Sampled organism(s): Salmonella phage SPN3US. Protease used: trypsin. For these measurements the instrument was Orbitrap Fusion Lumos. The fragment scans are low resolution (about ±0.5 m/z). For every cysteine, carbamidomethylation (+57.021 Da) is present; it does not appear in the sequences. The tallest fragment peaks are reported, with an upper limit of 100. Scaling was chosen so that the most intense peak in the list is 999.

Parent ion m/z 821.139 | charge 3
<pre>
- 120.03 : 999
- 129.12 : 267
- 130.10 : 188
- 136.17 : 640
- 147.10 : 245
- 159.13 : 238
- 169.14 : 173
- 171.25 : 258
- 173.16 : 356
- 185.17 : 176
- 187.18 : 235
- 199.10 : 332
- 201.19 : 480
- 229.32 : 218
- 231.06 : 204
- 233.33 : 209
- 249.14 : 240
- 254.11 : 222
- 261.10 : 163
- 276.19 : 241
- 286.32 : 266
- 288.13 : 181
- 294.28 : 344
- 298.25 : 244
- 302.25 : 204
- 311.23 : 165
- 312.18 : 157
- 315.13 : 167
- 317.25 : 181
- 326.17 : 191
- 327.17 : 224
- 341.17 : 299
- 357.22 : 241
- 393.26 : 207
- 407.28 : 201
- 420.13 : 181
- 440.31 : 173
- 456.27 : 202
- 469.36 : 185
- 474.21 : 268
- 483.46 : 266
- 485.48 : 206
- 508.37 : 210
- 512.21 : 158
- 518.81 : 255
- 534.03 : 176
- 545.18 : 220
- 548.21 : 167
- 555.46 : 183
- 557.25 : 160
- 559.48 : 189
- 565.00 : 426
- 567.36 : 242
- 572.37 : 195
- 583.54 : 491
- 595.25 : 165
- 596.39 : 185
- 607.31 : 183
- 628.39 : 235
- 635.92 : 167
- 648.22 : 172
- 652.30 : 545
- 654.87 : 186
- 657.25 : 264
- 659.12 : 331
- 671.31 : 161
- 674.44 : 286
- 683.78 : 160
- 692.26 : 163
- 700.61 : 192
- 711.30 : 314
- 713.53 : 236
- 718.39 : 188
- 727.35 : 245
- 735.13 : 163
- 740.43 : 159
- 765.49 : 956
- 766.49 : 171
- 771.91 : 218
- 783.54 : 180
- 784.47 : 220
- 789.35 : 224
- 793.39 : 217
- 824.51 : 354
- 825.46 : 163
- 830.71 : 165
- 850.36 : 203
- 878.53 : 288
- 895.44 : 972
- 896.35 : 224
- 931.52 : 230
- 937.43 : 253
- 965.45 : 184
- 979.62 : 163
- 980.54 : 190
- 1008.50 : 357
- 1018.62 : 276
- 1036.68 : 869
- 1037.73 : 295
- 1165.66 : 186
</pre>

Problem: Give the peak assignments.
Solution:
147.10,y1 +K
294.28,y2 +F
407.28,y3 +L
508.37,y4 +T
652.30,y6 +SG
765.49,y7 +I
878.53,y8 +I
979.62,y9 +T
201.19,b2 +VT
469.36,b9++
1165.66,b11 +VE
583.54,b11++
129.12,y1-H2O
276.19,y2-H2O
173.16,a2
518.81,b10++ or y10++
713.53,y13++ or b13++
1018.62,b10-H2O or y10-H2O
1036.68,y10 or b10
120.03,imm F
766.49,y7 M+1

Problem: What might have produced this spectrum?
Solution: VTDPTKPVVVEFLGTIISGTLFK, very high, 99%

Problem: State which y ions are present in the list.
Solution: y1, y2, y3, y4, y6, y7, y8 and y9.

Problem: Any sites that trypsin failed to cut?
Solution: Zero missed sites.

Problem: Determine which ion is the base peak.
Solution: What appears at m/z 120.03 is imm F, namely the immonium ion of phenylalanine.